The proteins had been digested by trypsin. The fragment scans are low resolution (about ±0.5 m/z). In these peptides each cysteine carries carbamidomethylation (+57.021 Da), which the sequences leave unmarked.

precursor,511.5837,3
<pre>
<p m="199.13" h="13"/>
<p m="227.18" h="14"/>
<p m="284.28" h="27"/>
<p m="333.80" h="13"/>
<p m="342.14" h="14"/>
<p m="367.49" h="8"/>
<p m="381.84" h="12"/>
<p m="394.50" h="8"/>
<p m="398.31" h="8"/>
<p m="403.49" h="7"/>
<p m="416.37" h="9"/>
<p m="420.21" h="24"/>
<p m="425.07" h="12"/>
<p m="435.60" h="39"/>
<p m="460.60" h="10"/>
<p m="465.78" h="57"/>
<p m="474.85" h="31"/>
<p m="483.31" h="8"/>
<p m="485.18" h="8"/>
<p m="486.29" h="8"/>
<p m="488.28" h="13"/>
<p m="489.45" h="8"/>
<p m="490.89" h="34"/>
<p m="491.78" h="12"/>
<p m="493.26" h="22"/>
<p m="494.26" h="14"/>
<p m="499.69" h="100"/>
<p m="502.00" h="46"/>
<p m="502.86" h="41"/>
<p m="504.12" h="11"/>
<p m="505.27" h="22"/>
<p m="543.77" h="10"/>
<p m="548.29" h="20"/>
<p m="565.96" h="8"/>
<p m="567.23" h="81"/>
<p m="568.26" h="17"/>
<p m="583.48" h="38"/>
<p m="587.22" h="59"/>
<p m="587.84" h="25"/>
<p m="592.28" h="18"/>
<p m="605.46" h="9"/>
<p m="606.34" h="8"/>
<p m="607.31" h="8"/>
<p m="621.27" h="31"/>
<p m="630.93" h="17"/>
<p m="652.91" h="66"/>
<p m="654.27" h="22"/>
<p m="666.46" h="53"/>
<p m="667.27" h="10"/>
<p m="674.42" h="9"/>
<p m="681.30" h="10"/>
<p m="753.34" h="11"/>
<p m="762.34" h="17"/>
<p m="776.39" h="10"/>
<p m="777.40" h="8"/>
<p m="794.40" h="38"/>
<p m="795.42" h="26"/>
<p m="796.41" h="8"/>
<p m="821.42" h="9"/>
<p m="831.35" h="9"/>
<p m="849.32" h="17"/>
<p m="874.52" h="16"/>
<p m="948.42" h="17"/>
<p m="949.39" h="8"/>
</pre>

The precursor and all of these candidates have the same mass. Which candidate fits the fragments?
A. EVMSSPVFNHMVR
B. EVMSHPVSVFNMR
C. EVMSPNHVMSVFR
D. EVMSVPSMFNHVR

EVMSHPVSVFNMR, labeled B. Matched fragment ions of the b and y series: 4 for A, 13 for B, 6 for C and 4 for D.

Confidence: 0.99
Fragment assignments: y5++ = 333.80, b3-H2O = 342.14, b7-H2O++ = 381.84, y3 = 420.21, y11+++ = 435.60, b9-H2O++ or y8++ = 474.85, y9++ = 543.77, b10-H2O++ = 548.29, y4 = 567.23, y4 isotope = 568.26, y10++ = 587.22, b11-H2O++ = 605.46, y11++ = 652.91, y5 = 666.46, y5 isotope = 667.27, b6 = 681.30, y6 = 753.34